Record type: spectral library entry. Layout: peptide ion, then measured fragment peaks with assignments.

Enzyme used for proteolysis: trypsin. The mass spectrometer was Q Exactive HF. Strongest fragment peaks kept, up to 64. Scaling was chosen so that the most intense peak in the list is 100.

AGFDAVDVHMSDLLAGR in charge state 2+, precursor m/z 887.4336
110.071 12 Imm-H
120.081 48 Imm-F
129.102 14
136.075 10
147.112 7
171.113 8 int(AV)
173.127 8
175.118 23 y1
192.068 9
210.025 7
224.040 29
232.139 11 y2
263.102 14 int(FD)
276.134 11 b3
286.142 11
298.140 6
303.178 20 y3
315.130 11
320.121 18 int(GFD)
334.139 8 int(FDA)
345.155 8
373.148 8 b4-H2O
391.160 37 b4
414.197 6
416.193 8
416.260 15 y4
417.177 10
434.201 14 a5
445.205 11
462.195 34 b5
490.229 8
500.255 25 y9++
516.245 13
529.344 52 y5
530.336 15
533.272 10 a6
539.278 7
549.780 10 y10++
561.266 11 b6
566.367 8
577.221 6
623.826 6
644.368 7 y6
657.330 7
676.288 21 b7
692.356 12 y13++
731.403 51 y7
749.865 10 y14++
750.357 8
843.430 49
862.442 62 y8
870.454 10
878.926 11 parent-NH3++
912.419 13 b9
982.481 7 y9-NH3
999.501 100 y9
1043.452 7 b10
1085.615 6
1098.572 39 y10
1213.594 80 y11
1312.657 25 y12
1313.681 20
1383.679 11 y13
1499.692 7
How sure: 0.99